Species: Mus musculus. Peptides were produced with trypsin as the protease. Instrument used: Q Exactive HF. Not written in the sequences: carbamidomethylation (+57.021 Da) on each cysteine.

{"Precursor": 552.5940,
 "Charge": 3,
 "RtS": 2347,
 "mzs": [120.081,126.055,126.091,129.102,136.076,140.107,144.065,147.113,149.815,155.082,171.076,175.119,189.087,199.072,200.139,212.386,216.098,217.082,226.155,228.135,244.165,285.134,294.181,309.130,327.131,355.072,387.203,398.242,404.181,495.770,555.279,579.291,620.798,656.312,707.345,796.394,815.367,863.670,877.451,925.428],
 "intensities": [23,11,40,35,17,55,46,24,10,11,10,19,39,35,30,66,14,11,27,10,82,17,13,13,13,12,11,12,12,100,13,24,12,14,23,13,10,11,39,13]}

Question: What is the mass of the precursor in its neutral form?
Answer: Result 1654.760 Da; calc: (m/z − 1.00728) × 3.

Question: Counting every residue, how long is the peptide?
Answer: 13 residues in total.

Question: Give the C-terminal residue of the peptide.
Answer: K (lysine).

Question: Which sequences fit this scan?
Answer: DTQAMK[+56.0262]EMHFHPK, probability 90%

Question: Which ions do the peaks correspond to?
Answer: 120.081 imm(F); 129.102 y1-H2O; 147.113 y1; 189.087 a2; 199.072 b2-H2O; 217.082 b2; 226.155 y2-H2O; 244.165 y2; 327.131 b3-H2O; 387.203 internal-AMK[+56.0262]; 555.279 y8^2; 620.798 y9^2; 656.312 y10^2; 796.394 y6; 925.428 y7

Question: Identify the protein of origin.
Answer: Pyruvate carboxylase, mitochondrial (Pc, Q05920), residues 1091 to 1103 (not unique: other genes encoding it, 1).

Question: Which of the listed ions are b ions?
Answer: b2.